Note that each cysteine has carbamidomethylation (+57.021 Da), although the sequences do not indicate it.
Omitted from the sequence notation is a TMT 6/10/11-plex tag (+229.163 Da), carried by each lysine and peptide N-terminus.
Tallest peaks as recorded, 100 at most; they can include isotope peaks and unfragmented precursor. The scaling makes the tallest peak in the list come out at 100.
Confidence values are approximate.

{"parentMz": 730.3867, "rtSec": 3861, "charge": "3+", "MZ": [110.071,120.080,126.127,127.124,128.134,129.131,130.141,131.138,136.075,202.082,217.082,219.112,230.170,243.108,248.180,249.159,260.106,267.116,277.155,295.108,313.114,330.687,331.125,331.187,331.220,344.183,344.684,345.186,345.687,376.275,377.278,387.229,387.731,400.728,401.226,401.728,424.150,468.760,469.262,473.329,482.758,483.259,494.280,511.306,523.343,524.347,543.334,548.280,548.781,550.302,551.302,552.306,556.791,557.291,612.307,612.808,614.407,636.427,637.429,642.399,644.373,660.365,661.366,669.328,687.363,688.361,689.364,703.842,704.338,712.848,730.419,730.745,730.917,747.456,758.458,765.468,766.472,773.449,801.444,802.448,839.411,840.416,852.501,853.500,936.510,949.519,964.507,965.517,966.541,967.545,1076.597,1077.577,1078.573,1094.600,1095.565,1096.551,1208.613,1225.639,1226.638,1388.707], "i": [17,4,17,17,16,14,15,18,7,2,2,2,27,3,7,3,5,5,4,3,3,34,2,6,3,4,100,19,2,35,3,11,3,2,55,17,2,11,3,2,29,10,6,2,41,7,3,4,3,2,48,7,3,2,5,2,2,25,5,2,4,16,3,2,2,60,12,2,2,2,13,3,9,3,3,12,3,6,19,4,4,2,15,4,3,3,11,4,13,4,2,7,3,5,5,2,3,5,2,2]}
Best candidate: TYGHLYMQNSELFK, 99%
PTMs: only the fixed ones | Elemental formula: C95[13C]8H155N21[15N]2O27S | Theoretical neutral mass: 2188.1393 Da | Precursor error: -0.4 ppm | Bonds covered: 13 of 13
Peak labels:
110.071,imm H
120.080,imm F
126.127,tag reporter
127.124,tag reporter
128.134,tag reporter
129.131,tag reporter
130.141,tag reporter
131.138,tag reporter
136.075,imm Y
202.082,internal NS
217.082,internal SE
230.170,intact tag
243.108,internal QN
249.159,internal LY-28
260.106,internal MQ
267.116,internal YM-28
277.155,internal LY
295.108,internal YM
313.114,internal NSE-18
331.125,internal NSE
331.220,b1
344.684,b4(2+)
345.186,b4(2+) M+1
345.687,b4(2+) M+2
376.275,y1
377.278,y1 M+1
401.226,b5(2+)
401.728,b5(2+) M+1
482.758,b6(2+)
483.259,b6(2+) M+1
494.280,b2
523.343,y2
524.347,y2 M+1
548.280,b7(2+)
548.781,b7(2+) M+1
551.302,b3
552.306,b3 M+1
612.307,b8(2+)
612.808,b8(2+) M+1
636.427,y3
637.429,y3 M+1
660.365,a4
661.366,a4 M+1
669.328,b9(2+)
688.361,b4
689.364,b4 M+1
703.842,b10-18(2+)
704.338,b10-18(2+) M+1
712.848,b10(2+)
747.456,y4-18
765.468,y4
766.472,y4 M+1
773.449,a5
801.444,b5
802.448,b5 M+1
852.501,y5
853.500,y5 M+1
936.510,a6
949.519,y6-17
964.507,b6
965.517,b6 M+1
966.541,y6
967.545,y6 M+1
1076.597,y7-18
1077.577,y7-17
1078.573,y7-17 M+1
1094.600,y7
1208.613,y8-17
1225.639,y8
1226.638,y8 M+1
1388.707,y9

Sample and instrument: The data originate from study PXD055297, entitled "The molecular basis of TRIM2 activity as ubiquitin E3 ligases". The study's record names Homo sapiens and Mus musculus. Recorded for this sample: method: TMT isobaric labelling, high pH reversed-phase fractionation, nanoLC-MS/MS DDA; fraction: fraction 3. Digestion was done with trypsin. The method of fragmentation was HCD.